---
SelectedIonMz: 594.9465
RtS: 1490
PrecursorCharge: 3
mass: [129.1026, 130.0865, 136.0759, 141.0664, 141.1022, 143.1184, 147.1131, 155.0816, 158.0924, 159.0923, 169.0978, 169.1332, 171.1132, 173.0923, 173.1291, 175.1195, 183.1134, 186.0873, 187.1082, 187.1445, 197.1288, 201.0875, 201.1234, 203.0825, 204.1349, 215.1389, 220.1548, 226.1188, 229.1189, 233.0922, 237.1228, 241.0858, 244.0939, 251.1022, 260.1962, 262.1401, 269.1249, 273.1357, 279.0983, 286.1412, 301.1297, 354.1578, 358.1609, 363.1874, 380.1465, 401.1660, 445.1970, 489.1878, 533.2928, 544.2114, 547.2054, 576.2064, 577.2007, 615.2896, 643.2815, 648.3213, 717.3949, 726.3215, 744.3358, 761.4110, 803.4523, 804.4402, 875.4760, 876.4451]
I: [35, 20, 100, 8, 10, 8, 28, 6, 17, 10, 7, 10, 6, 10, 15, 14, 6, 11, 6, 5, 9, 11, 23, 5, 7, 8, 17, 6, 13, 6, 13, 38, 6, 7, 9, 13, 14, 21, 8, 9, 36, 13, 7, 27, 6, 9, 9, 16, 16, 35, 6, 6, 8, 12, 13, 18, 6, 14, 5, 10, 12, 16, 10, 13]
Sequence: HYAGDVTYDIDGITDK
Confidence: confident, 99%
Modified residues: none
Precursor mass error: +3.8 ppm
Explained intensity: 64%
Protein: Myosin-5 (MYO5, Q04439)
Position in protein: 525-540
Neutral mass: 1781.818 Da
Stretches of unproven order: H1-Y2, A3-D5, Y8-D9, G12-I13
Peak annotations:
129.1026: y1-H2O
130.0865: y1-NH3
136.0759: immonium Y
143.1184: int GI-CO
147.1131: y1
171.1132: int GI
173.0923: y3-H2O 2+
173.1291: int VT-CO
183.1134: int VT-H2O
187.1445: int IT-CO
197.1288: int IT-H2O
201.1234: int VT
215.1389: int IT
229.1189: int DI
244.0939: int AGD
251.1022: int YD-CO
262.1401: y2
273.1357: a2
279.0983: int YD
286.1412: int IDG
301.1297: b2
354.1578: b3-H2O
363.1874: y3
380.1465: int TYD
401.1660: int DIDG
445.1970: b8-H2O 2+
533.2928: y5
544.2114: b5
615.2896: a6
643.2815: b6
648.3213: y6
726.3215: b7-H2O
744.3358: b7
761.4110: y7

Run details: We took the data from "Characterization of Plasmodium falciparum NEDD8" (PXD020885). Sample origin: Saccharomyces cerevisiae. Experimental condition: strain: BY4741; material: anti-HA immunoprecipitate of cell lysate; genotype: rub1 deletion expressing HA-tagged P. falciparum NEDD8; treatment: anti-HA immunoprecipitation; medium: YPD; extract: in-gel tryptic digest. Proteolysis: trypsin. Run on Q Exactive HF, fragmented with HCD.